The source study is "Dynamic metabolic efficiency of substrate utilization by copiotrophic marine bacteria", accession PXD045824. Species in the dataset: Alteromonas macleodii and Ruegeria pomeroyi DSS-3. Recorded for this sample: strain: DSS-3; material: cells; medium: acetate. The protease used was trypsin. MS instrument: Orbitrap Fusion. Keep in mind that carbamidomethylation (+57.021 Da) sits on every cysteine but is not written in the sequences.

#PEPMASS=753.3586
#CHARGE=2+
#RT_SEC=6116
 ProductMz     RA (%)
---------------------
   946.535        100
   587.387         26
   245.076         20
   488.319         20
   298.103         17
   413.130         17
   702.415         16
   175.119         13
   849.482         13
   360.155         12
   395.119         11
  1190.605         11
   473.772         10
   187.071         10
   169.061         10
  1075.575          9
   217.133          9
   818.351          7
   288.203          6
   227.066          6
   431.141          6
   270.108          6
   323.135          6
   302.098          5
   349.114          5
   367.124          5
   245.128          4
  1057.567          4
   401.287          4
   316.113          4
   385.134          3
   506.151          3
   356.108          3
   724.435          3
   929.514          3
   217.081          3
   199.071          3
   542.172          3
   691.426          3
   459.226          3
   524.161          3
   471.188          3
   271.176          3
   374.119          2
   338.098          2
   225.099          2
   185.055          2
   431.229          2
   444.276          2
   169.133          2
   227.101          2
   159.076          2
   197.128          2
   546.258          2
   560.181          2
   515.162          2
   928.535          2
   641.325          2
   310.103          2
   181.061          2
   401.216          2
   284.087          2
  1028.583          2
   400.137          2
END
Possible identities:
1. EGEDEPFDVSIIR - almost certain, 99%
Calculated mass: 1504.7046 Da; Explained intensity: 81%; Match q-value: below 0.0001; Protein: Carboxyl-terminal protease family protein (SPO3812, Q5LLV9); Residues: 170-182; Organism: Ruegeria pomeroyi; Precursor neutral mass: 1504.703 Da
Annotated peaks:
  175.119 y1
  288.203 y2
  401.287 y3
  488.319 y4
  587.387 y5
  702.415 y6
  849.482 y7
  946.535 y8
  473.772 y8^2
  1075.575 y9
  1190.605 y10
  187.071 b2
  316.113 b3
  431.141 b4
  560.181 b5
  271.176 y2-17
  929.514 y8-17
  1057.567 y9-18
  169.061 b2-18
  298.103 b3-18
  413.130 b4-18
  542.172 b5-18
  159.076 a2
  217.081 int ED-28
  217.133 int PF-28
  227.066 int ED-18
  227.101 int EP
  245.076 int ED
  245.128 int PF
  284.087 int GED-18
  302.098 int GED
  356.108 int EDE-18
  360.155 int PFD
  374.119 int EDE
  459.226 int PFDV
  546.258 int PFDVS